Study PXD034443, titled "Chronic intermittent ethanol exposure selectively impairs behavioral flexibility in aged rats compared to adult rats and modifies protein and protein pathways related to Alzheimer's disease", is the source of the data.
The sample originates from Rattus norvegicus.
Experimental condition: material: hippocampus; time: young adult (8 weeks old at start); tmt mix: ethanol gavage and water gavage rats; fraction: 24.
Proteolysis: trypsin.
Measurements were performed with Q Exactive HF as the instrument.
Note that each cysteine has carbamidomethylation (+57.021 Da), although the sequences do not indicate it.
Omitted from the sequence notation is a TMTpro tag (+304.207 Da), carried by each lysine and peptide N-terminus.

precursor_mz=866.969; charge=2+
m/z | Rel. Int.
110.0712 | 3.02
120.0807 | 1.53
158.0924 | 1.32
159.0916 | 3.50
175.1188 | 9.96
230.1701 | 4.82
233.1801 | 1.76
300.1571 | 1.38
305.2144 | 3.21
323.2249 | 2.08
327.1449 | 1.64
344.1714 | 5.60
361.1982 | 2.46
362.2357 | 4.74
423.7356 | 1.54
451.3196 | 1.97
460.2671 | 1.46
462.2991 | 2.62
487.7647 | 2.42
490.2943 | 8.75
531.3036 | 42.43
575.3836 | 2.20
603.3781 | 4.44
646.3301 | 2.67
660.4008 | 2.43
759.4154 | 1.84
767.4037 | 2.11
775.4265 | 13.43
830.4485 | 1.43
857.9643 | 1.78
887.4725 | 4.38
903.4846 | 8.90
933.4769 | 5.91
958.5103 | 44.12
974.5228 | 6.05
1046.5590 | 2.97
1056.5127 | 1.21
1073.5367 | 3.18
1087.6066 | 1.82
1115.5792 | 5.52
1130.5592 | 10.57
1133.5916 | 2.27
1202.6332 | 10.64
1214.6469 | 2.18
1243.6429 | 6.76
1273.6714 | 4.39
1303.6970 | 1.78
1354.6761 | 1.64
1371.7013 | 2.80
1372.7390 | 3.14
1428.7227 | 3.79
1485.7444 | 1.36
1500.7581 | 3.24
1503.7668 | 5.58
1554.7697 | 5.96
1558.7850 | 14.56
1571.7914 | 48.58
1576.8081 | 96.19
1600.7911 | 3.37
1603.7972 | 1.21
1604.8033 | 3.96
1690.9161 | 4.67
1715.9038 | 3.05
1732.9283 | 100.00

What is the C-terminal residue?
It is arginine (R).

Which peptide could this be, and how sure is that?
GQLGDAGALDAVWR
Reliability: 99%
Also possible: -

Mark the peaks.
- 158.09: y1-NH3+
- 159.09: immonium W
- 175.12: y1+
- 300.16: internal ALD
- 305.21: whole tag
- 344.17: y2-NH3+
- 361.20: y2+
- 362.24: b1+
- 460.27: y3+
- 462.30: a2+
- 490.29: b2+
- 531.30: y4+
- 575.38: a3+
- 603.38: b3+
- 646.33: y5+
- 660.40: b4+
- 759.42: y6+
- 775.43: b5+
- 830.45: y7+
- 857.96: parent-H2O++
- 887.47: y8+
- 903.48: b7+
- 958.51: y9+
- 974.52: b8+
- 1056.51: y10-NH3+
- 1073.54: y10+
- 1087.61: b9+
- 1130.56: y11+
- 1202.63: b10+
- 1243.64: y12+
- 1273.67: b11+
- 1354.68: y13-NH3+
- 1371.70: y13+
- 1372.74: b12+
- 1732.93: parent+

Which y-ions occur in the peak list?
y1, y2, y3, y4, y5, y6, y7, y8, y9, y10, y11, y12 and y13.

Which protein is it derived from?
Tyrosine-protein phosphatase non-receptor type 23 (Ptpn23, O88902), residues 1046 to 1059.

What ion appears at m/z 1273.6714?
You are looking at b11+ at m/z 1273.6714, which corresponds to the first 11 residues (GQLGDAGALDA), charge 1+.